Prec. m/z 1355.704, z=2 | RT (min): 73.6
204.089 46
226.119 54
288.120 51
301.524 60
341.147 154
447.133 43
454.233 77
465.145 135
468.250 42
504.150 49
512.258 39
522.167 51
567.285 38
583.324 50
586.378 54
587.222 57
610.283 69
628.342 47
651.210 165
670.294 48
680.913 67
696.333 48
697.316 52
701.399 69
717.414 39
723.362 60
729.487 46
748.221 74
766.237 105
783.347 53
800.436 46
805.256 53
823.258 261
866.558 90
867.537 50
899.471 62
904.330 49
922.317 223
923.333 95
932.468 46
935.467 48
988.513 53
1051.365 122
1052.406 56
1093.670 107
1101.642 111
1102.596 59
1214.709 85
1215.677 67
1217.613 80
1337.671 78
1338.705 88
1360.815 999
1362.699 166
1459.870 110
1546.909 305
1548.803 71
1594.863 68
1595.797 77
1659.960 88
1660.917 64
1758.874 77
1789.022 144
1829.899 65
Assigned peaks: 729.487 [y7+]; 866.558 [y8+]; 1093.670 [y11+]; 1360.815 [y14+]; 680.913 [y14++]; 1546.909 [y16+]; 465.145 [b4+]; 522.167 [b5+]; 651.210 [b6+]; 766.237 [b7+]; 823.258 [b8+]; 922.317 [b9+]; 1051.365 [b10+]; 447.133 [b4-H2O+]; 504.150 [b5-H2O+]; 748.221 [b7-H2O+]; 805.256 [b8-H2O+]; 904.330 [b9-H2O+]; 288.120 [internal-TGE]
Leading candidate: C[+39.9949]GYTGEDGVEISVPVAGAVHLATAILK
Confidence in the match: 35%
Neutral mass: 2709.393 Da

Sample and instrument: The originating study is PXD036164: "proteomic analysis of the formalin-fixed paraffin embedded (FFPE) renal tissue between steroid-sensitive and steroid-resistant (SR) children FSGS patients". The sample originates from Homo sapiens. Conditions of this sample: material: kidney biopsy, formalin-fixed paraffin-embedded; clinical group: focal segmental glomerulosclerosis (children). Protease used: trypsin. The fragmentation method was HCD, and the measurements were made on Q Exactive HF.